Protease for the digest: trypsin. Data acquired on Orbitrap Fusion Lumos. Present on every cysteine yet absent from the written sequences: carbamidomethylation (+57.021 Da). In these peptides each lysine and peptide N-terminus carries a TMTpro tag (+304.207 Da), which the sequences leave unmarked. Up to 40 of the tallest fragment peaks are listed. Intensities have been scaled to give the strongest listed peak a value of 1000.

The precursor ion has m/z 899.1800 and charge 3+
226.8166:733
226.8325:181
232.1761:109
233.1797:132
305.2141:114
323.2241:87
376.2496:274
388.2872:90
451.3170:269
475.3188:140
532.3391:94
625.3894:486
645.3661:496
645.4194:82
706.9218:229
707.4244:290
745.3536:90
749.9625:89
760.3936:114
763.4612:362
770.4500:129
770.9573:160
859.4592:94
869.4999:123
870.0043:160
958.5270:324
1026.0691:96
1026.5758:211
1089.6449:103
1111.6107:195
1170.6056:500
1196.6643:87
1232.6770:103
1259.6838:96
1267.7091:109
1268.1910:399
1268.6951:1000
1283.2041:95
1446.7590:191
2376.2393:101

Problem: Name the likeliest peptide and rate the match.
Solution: AVGIKGDYLPDVVDATAGLGR
P(correct): 0.99

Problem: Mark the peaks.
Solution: 1170.6056 [y12]; 645.3661 [y7]; 625.3894 [b7 2+]; 763.4612 [b9 2+]; 958.5270 [y10]; 707.4244 [b8 2+ M+1]; 376.2496 [b1]; 706.9218 [b8 2+]; 1446.7590 [y14]; 870.0043 [b11 2+ M+1]; 475.3188 [b2]; 869.4999 [b11 2+]; 760.3936 [y8]; 305.2141 [cleaved tag]; 532.3391 [b3]; 859.4592 [y9]; 645.4194 [b4]